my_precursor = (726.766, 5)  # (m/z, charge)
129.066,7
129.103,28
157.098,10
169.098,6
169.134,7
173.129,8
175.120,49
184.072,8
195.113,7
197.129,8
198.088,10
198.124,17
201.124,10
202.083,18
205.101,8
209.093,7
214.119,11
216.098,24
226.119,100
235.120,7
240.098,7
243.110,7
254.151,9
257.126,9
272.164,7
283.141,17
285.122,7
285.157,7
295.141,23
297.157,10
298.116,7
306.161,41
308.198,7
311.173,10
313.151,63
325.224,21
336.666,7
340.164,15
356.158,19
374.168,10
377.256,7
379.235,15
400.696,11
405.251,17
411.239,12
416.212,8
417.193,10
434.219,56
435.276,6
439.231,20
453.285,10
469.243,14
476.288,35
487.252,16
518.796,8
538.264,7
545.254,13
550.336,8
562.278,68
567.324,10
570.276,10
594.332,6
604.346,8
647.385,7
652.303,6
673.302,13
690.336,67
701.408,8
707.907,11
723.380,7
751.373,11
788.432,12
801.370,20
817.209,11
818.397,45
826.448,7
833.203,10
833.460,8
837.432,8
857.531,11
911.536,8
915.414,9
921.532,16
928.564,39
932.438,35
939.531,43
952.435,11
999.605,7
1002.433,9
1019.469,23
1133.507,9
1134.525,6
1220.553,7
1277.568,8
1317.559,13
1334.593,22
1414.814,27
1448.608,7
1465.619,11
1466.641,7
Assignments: [(175.12, "y1+ +R"), (306.16, "y2+ +M"), (434.22, "y3+ +Q"), (562.28, "y4+ +Q"), (690.34, "y5+ +Q"), (818.40, "y6+ +Q"), (932.44, "y7+ +N"), (1019.47, "y8+ +S"), (1133.51, "y9+ +N"), (1220.55, "y10+ +S"), (1277.57, "y11+ +G"), (1334.59, "y12+ +G"), (1465.62, "y13+ +M"), (952.44, "y18++"), (201.12, "b2+ +IS"), (416.21, "b4+ +QS"), (487.25, "b5+ +A"), (939.53, "b9+"), (518.80, "b10++ +P"), (567.32, "b11++ +P"), (1414.81, "b14+ +PLA"), (707.91, "b14++"), (417.19, "y3-NH3+"), (545.25, "y4-NH3+"), (801.37, "y6-NH3+"), (915.41, "y7-NH3+"), (1317.56, "y12-NH3+"), (1448.61, "y13-NH3+"), (311.17, "b3-H2O+"), (469.24, "b5-H2O+"), (173.13, "a2+"), (911.54, "a9+"), (129.10, "internal-GV-CO"), (157.10, "internal-GV"), (169.10, "internal-AP"), (169.13, "internal-PV-CO"), (184.07, "internal-SN-H2O"), (195.11, "internal-PP"), (197.13, "internal-PV"), (198.09, "internal-SQ-H2O"), (198.12, "internal-QP-CO"), (202.08, "internal-SN"), (214.12, "internal-GGV"), (216.10, "internal-SQ"), (226.12, "internal-QP"), (243.11, "internal-NQ"), (257.13, "internal-QQ"), (283.14, "internal-PQG"), (295.14, "internal-PQS-H2O"), (297.16, "internal-APQ"), (308.20, "internal-PPL"), (313.15, "internal-PQS"), (325.22, "internal-PVK"), (340.16, "internal-PQGG"), (374.17, "internal-SQSA"), (379.24, "internal-PPLA"), (405.25, "internal-PPPL"), (439.23, "internal-PQGGV"), (453.29, "internal-PVKQ"), (476.29, "internal-PPPLA"), (538.26, "internal-PQSPQ"), (550.34, "internal-PVKQP"), (570.28, "internal-PQGGVM"), (604.35, "internal-PPLAPQ"), (647.39, "internal-PVKQPP")]
Plausible peptides:
1. ISQSAPVKQPPPLAPQSPQGGVMGGSNSNQQQQMR, 99%
PTMs: none
Calculated mass: 3628.7838 Da
Intensity explained: 79%
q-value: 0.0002
Residues whose order the peaks leave open: I1-S2, Q3-S4, P6-Q9, P12-A14, P15-S17, P18-V22

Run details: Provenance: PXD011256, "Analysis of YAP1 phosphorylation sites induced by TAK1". Source organism: Homo sapiens. The sample: strain: HEK293T; material: cells; genotype: Flag-YAP with HA-TAK1 overexpression; extract: anti-Flag immunoprecipitate (YAP). The proteins had been digested by trypsin. Fragment spectra were generated by HCD and measured on LTQ Orbitrap Elite.